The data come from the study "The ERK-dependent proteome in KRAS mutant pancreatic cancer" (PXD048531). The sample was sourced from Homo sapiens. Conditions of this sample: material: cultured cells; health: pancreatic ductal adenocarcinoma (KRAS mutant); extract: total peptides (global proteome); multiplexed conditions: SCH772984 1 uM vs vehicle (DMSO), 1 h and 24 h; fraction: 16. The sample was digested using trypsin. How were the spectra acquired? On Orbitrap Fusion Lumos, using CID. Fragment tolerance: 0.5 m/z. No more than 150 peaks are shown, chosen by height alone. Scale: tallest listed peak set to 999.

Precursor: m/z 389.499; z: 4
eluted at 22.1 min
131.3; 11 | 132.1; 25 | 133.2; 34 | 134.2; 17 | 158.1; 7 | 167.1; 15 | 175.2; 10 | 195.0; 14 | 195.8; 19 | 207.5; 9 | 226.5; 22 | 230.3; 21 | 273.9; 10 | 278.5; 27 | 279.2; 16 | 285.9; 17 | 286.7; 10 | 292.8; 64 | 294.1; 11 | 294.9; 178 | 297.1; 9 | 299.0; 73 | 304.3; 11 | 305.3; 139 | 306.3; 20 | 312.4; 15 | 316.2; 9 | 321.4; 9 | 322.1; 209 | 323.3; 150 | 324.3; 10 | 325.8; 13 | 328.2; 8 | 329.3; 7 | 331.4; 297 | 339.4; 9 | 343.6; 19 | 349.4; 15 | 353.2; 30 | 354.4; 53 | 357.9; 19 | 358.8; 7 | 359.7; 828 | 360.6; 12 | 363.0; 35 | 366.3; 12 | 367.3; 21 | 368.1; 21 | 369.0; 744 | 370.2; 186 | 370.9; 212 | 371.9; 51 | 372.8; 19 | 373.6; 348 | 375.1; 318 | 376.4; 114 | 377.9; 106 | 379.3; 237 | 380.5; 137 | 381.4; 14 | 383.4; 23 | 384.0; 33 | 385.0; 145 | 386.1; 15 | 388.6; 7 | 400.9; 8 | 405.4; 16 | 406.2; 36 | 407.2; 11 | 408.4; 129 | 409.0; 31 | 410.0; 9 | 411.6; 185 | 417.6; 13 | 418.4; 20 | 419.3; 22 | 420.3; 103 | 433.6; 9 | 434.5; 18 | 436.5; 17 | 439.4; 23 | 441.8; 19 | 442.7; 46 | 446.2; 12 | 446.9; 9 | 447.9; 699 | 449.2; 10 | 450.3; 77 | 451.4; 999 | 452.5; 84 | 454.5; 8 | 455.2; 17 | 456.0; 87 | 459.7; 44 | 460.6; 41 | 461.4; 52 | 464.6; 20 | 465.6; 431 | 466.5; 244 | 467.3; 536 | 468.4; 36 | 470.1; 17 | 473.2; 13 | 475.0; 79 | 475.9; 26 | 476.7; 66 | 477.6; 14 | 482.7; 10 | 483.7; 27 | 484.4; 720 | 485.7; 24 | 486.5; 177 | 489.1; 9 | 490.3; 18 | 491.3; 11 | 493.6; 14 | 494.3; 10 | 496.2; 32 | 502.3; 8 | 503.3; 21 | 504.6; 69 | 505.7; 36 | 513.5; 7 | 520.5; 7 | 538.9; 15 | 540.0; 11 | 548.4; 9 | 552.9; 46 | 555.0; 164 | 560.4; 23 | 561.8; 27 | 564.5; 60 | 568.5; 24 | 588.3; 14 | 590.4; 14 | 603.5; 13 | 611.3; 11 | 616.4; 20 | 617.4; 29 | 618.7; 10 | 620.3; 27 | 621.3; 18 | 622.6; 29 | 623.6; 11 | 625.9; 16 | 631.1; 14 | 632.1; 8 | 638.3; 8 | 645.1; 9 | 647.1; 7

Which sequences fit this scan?
(+304.21)-AAHRPGPLK(+304.21)
Estimated confidence: almost certain

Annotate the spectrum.
  331.4 y3 2+ or b7 3+
  359.7 y4 2+
  369.0 b8 3+
  370.9 b4 2+
  376.4 b1
  385.0 precursor-H2O 4+
  408.4 y5 2+
  447.9 b6 2+
  451.4 y1
  452.5 y1 iso1
  486.5 y6 2+
  555.0 y7 2+
  564.5 y2

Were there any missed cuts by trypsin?
Zero missed sites.

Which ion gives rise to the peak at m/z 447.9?
The peak at m/z 447.9 comes from b6 2+, that is, the first 6 residues (AAHRPG), charge 2+.